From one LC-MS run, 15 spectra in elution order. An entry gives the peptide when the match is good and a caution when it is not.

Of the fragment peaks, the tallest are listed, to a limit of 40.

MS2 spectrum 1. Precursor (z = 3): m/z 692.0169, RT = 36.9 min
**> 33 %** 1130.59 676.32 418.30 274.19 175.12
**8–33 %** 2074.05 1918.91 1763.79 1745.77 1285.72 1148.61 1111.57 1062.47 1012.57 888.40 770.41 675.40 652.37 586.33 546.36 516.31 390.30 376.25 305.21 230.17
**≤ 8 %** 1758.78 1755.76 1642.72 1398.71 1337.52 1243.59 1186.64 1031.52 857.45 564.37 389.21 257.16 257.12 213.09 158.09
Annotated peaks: {"175.12": "y1+ +R", "274.19": "y2+ +V", "389.21": "y3+ +D", "676.32": "y6+ +SAE", "888.40": "y8+ +PD", "1062.47": "y10+ +SS", "1337.52": "y12+ +C(+57.02)D", "1012.57": "b3+ +(+304.21)-K(+304.21)C(+57.02)D", "1186.64": "b5+ +SS", "1398.71": "b7+ +PD", "158.09": "y1-NH3+", "257.16": "y2-NH3+", "305.21": "cleaved tag"}
Candidate sequences:
* (+304.21)-K(+304.21)C(+57.02)DSSPDSAEDVR (confidence 99%)
Molecular formula: C72[13C]14H142N20[15N]4O32S

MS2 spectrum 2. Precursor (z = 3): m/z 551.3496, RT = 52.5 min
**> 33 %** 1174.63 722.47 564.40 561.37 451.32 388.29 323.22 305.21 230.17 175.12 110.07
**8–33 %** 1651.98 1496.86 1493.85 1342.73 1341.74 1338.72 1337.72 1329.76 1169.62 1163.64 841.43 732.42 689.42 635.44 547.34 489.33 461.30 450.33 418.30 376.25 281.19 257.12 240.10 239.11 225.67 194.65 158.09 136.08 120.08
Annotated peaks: {"451.32": "y1+ +K(+304.21)", "564.40": "y2+ +L", "635.44": "y3+ +A", "722.47": "y4+ +S", "561.37": "b2+ +K(+304.21)Q", "281.19": "b2++", "689.42": "b3+ +Q", "305.21": "cleaved tag"}
Candidate sequences:
* K(+304.21)QQQLSALK(+304.21) (confidence 95%)
Molecular formula: C61[13C]14H132N16[15N]4O20

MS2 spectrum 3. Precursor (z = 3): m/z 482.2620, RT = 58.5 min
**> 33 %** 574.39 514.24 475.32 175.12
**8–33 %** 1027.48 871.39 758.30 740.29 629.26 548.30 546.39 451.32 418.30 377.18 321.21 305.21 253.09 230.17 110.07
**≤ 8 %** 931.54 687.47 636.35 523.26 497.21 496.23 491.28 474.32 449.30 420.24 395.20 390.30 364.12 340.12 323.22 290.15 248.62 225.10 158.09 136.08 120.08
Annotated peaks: {"175.12": "y1+ +R", "290.15": "y2+ +N(+0.98)", "377.18": "y3+ +S", "514.24": "y4+ +H", "629.26": "y5+ +D", "758.30": "y6+ +E", "871.39": "y7+ +I", "1027.48": "y9+ +GV", "418.30": "b1+ +(+304.21)-L", "475.32": "b2+ +G", "574.39": "b3+ +V", "687.47": "b4+ +I", "931.54": "b6+ +ED", "158.09": "y1-NH3+", "496.23": "y4-H2O+", "497.21": "y4-NH3+", "248.62": "y4-H2O++", "740.29": "y6-H2O+", "390.30": "a1+", "546.39": "a3+", "225.10": "int(HS)", "253.09": "int(DH)", "340.12": "int(DHS)", "110.07": "H immonium", "305.21": "cleaved tag"}
Candidate sequences:
* (+304.21)-LGVIEDHSN(+0.98)R (confidence 99%)
Molecular formula: C55[13C]7H102N16[15N]2O21

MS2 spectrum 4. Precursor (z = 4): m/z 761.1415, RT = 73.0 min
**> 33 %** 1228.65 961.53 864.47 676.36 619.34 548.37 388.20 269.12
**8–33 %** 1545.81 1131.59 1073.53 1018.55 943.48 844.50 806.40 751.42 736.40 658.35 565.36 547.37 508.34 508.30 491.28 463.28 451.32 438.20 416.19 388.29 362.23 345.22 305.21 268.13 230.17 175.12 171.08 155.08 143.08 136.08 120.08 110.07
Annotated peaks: {"451.32": "y1+ +K(+304.21)", "508.34": "y2+ +G", "565.36": "y3+ +G", "751.42": "y5+ +GE", "864.47": "y6+ +P(+15.99)", "961.53": "y7+ +P", "1018.55": "y8+ +G", "1131.59": "y9+ +P(+15.99)", "1228.65": "y10+ +P", "362.23": "b1+ +(+304.21)-G", "491.28": "b2+ +E", "619.34": "b3+ +Q", "676.36": "b4+ +G", "943.48": "b7+ +PP(+15.99)G", "658.35": "b4-H2O+", "463.28": "a2+", "143.08": "int(P(+15.99)G-CO)", "155.08": "int(GP)", "171.08": "int(P(+15.99)G)", "268.13": "int(GPP(+15.99))", "438.20": "int(P(+15.99)GPP(+15.99)G)", "120.08": "F immonium", "305.21": "cleaved tag"}
Candidate sequences:
* (+304.21)-GEQGPP(+15.99)GPTGFQGLP(+15.99)GPP(+15.99)GPP(+15.99)GEGGK(+304.21) (confidence 60%)
* (+304.21)-GEQGPP(+15.99)GP(+15.99)TGFQGLPGPP(+15.99)GPP(+15.99)GEGGK(+304.21) (confidence 5%)
* other (confidence 35%)
Positional isomers that this scan does not fully resolve.

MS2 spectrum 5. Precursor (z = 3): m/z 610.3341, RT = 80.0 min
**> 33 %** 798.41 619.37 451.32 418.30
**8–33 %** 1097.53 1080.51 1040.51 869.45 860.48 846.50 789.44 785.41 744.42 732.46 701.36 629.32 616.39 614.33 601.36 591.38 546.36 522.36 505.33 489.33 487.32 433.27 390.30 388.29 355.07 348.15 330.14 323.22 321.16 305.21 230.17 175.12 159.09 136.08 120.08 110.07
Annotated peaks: {"175.12": "y1+ +R", "614.33": "y4+ +YIY", "701.36": "y5+ +S", "798.41": "y6+ +P", "869.45": "y7+ +A", "1040.51": "y9+ +GN", "1097.53": "y10+ +G", "418.30": "b1+ +(+304.21)-I", "505.33": "b2+ +S", "619.37": "b3+ +N", "732.46": "b4+ +I", "846.50": "b6+ +GG", "321.16": "y2-NH3+", "1080.51": "y10-NH3+", "487.32": "b2-H2O+", "601.36": "b3-H2O+", "390.30": "a1+", "591.38": "a3+", "330.14": "int(PSY-H2O)", "348.15": "int(PSY)", "136.08": "Y immonium", "305.21": "cleaved tag"}
Candidate sequences:
* (+304.21)-ISNIGGNAPSYIYR (confidence 99%)
Molecular formula: C76[13C]7H130N20[15N]2O24

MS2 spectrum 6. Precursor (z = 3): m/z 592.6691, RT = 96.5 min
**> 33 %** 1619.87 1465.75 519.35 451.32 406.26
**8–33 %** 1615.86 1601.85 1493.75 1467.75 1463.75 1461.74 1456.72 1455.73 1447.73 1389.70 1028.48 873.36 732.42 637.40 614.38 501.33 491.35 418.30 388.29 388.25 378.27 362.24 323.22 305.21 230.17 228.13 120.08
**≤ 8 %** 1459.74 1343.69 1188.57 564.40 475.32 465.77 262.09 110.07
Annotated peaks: {"451.32": "y1+ +K(+304.21)", "564.40": "y2+ +L", "1028.48": "b7+", "305.21": "cleaved tag"}
Candidate sequences:
* (+304.21)-NAQAMADALLK(+304.21) with a sodium ion in place of a proton (+21.982 Da) (unlocalised) (confidence 40%)
* other (confidence 60%)

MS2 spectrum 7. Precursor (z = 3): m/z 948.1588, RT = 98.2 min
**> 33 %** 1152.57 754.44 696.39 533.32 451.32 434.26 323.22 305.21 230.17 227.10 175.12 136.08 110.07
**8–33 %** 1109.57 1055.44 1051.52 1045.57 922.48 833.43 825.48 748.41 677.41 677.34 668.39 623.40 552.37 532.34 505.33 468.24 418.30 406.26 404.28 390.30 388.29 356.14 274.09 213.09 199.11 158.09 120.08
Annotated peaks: {"451.32": "y1+ +K(+304.21)", "552.37": "y2+ +T", "623.40": "y3+ +A", "754.44": "y4+ +M", "825.48": "y5+ +A", "1109.57": "y7+ +M(+15.99)H", "434.26": "b1+ +(+304.21)-E", "533.32": "b2+ +V", "696.39": "b3+ +Y", "922.48": "b5+ +PE", "1051.52": "b6+ +E", "1152.57": "b7+ +T", "1045.57": "y7-CH4SO+", "406.26": "a1+", "505.33": "a2+", "668.39": "a3+", "199.11": "int(TP)", "227.10": "int(PE)", "356.14": "int(PEE)", "468.24": "int(PELGA)", "110.07": "H immonium", "136.08": "Y immonium", "305.21": "cleaved tag"}
Candidate sequences:
* (+304.21)-EVYPEETPELGAIM(+15.99)HAMATK(+304.21) with an M+1 precursor (confidence 85%)
* (+304.21)-EVYPEETPELGAIMH(+15.99)AMATK(+304.21) with an M+1 precursor (confidence 15%)
Positional isomers that this scan does not fully resolve.
Molecular formula: C113[13C]14H203N25[15N]4O39S2

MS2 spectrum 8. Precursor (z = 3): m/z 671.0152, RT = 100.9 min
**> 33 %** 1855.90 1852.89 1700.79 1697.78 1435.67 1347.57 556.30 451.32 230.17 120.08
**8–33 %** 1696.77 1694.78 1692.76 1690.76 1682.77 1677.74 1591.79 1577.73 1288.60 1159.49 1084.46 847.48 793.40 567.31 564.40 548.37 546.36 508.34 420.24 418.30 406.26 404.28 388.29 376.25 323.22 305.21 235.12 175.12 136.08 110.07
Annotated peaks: {"451.32": "y1+ +K(+304.21)", "508.34": "y2+ +G", "1591.79": "y11+", "420.24": "b1+ +(+304.21)-D", "567.31": "b2+ +F", "793.40": "b4+ +PE", "120.08": "F immonium", "305.21": "cleaved tag"}
Candidate sequences:
* (+304.21)-DFPELTMEVDGK(+304.21) with a sodium ion in place of a proton (+21.982 Da) (unlocalised) (confidence 40%)
* other (confidence 60%)

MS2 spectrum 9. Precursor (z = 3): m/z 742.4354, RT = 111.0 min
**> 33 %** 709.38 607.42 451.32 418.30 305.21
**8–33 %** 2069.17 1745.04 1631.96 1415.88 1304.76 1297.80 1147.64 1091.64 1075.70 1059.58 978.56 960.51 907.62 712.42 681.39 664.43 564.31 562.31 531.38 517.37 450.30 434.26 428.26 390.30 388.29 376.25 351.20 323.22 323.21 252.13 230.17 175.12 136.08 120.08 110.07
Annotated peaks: {"175.12": "y1+ +R", "607.42": "y2+ +K(+304.21)", "1304.76": "y8+", "418.30": "b1+ +(+304.21)-I", "517.37": "b2+ +V", "664.43": "b3+ +F", "978.56": "b7+", "1091.64": "b8+ +L", "390.30": "a1+", "120.08": "F immonium", "305.21": "cleaved tag"}
Candidate sequences:
* (+304.21)-IVFAADGLLWP(+15.99)DK(+304.21)R (confidence 35%)
* (+304.21)-IVFAADGLLW(+15.99)PDK(+304.21)R (confidence 35%)
* other (confidence 30%)
Positional isomers that this scan does not fully resolve.

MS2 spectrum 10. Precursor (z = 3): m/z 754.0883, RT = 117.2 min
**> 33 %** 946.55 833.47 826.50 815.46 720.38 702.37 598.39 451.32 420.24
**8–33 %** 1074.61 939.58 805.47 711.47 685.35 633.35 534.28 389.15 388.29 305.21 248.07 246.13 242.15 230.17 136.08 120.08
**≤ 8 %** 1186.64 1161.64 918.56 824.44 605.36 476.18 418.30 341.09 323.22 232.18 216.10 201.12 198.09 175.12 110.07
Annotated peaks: {"451.32": "y1+ +K(+304.21)", "598.39": "y2+ +F", "711.47": "y3+ +L", "826.50": "y4+ +D", "939.58": "y5+ +I", "1186.64": "y7+ +SC(+57.02)", "420.24": "b1+ +(+304.21)-N(+0.98)", "534.28": "b2+ +N", "633.35": "b3+ +V", "720.38": "b4+ +S", "833.47": "b5+ +L", "946.55": "b6+ +L", "1074.61": "b7+ +Q", "1161.64": "b8+ +S", "702.37": "b4-H2O+", "815.46": "b5-H2O+", "605.36": "a3+", "805.47": "a5+", "918.56": "a6+", "198.09": "int(QS-H2O)", "201.12": "int(SL)", "216.10": "int(QS)", "242.15": "int(LQ)", "248.07": "int(SC(+57.02))", "389.15": "int(C(+57.02)ID)", "476.18": "int(SC(+57.02)ID)", "120.08": "F immonium", "305.21": "cleaved tag"}
Candidate sequences:
* (+304.21)-N(+0.98)NVSLLQSC(+57.02)IDLFK(+304.21) (confidence 95%)
Molecular formula: C88[13C]14H168N20[15N]4O30S

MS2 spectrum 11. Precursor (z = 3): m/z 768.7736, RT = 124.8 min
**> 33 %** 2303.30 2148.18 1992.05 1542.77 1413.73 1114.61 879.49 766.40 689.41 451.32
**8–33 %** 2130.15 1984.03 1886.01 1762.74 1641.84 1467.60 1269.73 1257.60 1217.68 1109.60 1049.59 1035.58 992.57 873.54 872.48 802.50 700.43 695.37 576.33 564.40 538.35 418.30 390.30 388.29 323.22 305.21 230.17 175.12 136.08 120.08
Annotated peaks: {"451.32": "y1+ +K(+304.21)", "564.40": "y2+ +L", "1269.73": "y9+", "418.30": "b1+ +(+304.21)-I", "1035.58": "b6+", "1413.73": "b10+", "1542.77": "b11+ +E", "1641.84": "b12+ +V", "390.30": "a1+", "120.08": "F immonium", "305.21": "cleaved tag"}
Candidate sequences:
* (+304.21)-IFQNLDGALDEVVLK(+304.21) and a sodium ion in place of a proton (+21.982 Da), position not fixed by the fragments (confidence 90%)

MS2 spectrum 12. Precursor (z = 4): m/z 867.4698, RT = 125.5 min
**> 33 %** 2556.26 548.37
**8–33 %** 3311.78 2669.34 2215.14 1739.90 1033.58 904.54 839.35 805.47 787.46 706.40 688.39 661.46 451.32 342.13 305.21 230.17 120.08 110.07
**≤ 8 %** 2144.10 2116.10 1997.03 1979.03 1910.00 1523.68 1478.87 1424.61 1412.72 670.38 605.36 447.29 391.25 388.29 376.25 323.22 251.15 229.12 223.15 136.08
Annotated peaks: {"451.32": "y1+ +K(+304.21)", "548.37": "y2+ +P", "661.46": "y3+ +I", "376.25": "b1+ +(+304.21)-A", "447.29": "b2+ +A", "605.36": "b4+ +GT", "706.40": "b5+ +T", "805.47": "b6+ +V", "904.54": "b7+ +V", "1033.58": "b8+ +E", "1412.72": "b11+ +VE(+21.98)E", "1739.90": "b14+ +IVD", "1910.00": "b16+ +IG", "1997.03": "b17+ +S", "2144.10": "b18+ +F", "2215.14": "b19+ +A", "2556.26": "b22+ +PED", "2669.34": "b23+ +I", "391.25": "y4-NH3++", "688.39": "b5-H2O+", "787.46": "b6-H2O+", "1979.03": "b17-H2O+", "2116.10": "a18+", "223.15": "int(IH-CO)", "229.12": "int(VE)", "251.15": "int(IH)", "342.13": "int(PED)", "110.07": "H immonium", "120.08": "F immonium", "305.21": "cleaved tag"}
Candidate sequences:
* (+304.21)-AAGTTVVEVEEIVDIGSFAPEDIHIPK(+304.21) with a sodium ion in place of a proton (+21.982 Da) (unlocalised) (confidence 90%)

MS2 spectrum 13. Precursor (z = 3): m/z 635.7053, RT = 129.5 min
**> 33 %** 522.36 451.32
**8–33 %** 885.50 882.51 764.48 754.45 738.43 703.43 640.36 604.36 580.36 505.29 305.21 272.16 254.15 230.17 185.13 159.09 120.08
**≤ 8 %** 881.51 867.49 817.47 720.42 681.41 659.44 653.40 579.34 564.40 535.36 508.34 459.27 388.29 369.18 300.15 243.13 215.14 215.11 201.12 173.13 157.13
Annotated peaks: {"451.32": "y1+ +K(+304.21)", "522.36": "y2+ +A", "764.48": "y4+ +EL", "300.15": "b3+ +ADI", "272.16": "a3+", "157.13": "int(AI-CO)", "173.13": "int(SL-CO)", "185.13": "int(AI)", "201.12": "int(SL)", "215.14": "int(IT)", "243.13": "int(IE)", "159.09": "W immonium", "305.21": "cleaved tag"}
Candidate sequences:
* ADIWSLGITAIELAK(+304.21) (confidence 80%)
* other (confidence 20%)

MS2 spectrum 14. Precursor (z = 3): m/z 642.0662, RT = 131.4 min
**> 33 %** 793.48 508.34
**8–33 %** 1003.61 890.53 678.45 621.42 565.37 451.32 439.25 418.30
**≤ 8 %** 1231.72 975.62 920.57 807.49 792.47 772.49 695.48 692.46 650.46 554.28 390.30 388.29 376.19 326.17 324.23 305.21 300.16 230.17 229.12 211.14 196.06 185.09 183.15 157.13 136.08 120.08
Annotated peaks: {"451.32": "y1+ +K(+304.21)", "508.34": "y2+ +G", "621.42": "y3+ +L", "692.46": "y4+ +A", "807.49": "y5+ +D", "920.57": "y6+ +L", "418.30": "b1+ +(+304.21)-I", "565.37": "b2+ +F", "678.45": "b3+ +L", "793.48": "b4+ +D", "890.53": "b5+ +P", "1003.61": "b6+ +L", "1231.72": "b8+ +LD", "390.30": "a1+", "650.46": "a3+", "975.62": "a6+", "183.15": "int(PL-CO)", "211.14": "int(PL)", "229.12": "int(LD)", "300.16": "int(LDA)", "324.23": "int(PLL)", "326.17": "int(LDP)", "376.19": "int(FLD)", "439.25": "int(LDPL)", "120.08": "F immonium", "305.21": "cleaved tag"}
Candidate sequences:
* (+304.21)-IFLDPLLDALGK(+304.21) with an M+1 precursor (confidence 99%)
Molecular formula: C79[13C]14H153N15[15N]4O23

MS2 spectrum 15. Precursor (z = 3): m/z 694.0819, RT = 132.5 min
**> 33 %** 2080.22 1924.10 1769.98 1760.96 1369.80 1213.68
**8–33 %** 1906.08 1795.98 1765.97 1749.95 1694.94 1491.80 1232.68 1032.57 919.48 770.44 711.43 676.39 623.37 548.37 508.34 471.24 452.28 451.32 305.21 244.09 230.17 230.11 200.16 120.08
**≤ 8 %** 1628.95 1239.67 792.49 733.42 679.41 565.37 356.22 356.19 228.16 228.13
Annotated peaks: {"451.32": "y1+ +K(+304.21)", "548.37": "y2+ +P", "711.43": "y3+ +Y", "356.22": "y3++", "1628.95": "y11+", "452.28": "b1+ +(+304.21)-F", "565.37": "b2+ +L", "679.41": "b3+ +N", "792.49": "b4+ +L", "1369.80": "b9+", "2080.22": "p+", "120.08": "F immonium", "305.21": "cleaved tag"}
Candidate sequences:
* (+304.21)-FLNLLLTLDYPK(+304.21) plus a sodium ion in place of a proton (+21.982 Da), site not determined (confidence 90%)

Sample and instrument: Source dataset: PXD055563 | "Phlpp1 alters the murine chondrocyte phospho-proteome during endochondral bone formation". This sample is of Mus musculus origin. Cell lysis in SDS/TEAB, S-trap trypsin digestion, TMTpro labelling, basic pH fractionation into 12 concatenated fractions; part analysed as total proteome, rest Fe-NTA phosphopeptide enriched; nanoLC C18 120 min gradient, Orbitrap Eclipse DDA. Digestion: trypsin.